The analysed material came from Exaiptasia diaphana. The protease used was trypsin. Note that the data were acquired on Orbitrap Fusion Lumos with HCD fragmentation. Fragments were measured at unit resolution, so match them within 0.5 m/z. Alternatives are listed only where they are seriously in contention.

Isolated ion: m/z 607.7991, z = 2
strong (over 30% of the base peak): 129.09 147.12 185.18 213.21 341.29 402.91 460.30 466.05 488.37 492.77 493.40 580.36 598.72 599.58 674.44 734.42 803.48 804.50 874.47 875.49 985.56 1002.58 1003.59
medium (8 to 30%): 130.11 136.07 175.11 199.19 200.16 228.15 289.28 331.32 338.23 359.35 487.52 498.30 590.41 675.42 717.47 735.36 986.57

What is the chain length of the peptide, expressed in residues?
10 residues long.

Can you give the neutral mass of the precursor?
The value is 1213.584 Da, the product of (m/z − 1.00728) and 2.

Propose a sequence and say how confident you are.
(pyro)-QALDSHNKYR (near certain, 99%)

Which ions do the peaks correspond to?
{"y6++": 402.91, "y3": 466.05, "y7++": 460.30, "y4": 580.36, "prec-H2O++": 598.72, "y1": 175.11, "immonium Y": 136.07, "y5++": 359.35, "y5": 717.47, "b5": 498.30, "y2": 338.23}

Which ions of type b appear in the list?
b5.

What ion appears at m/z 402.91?
Assignment for m/z 402.91: y6++, i.e. the last 6 residues (SHNKYR), charge 2+.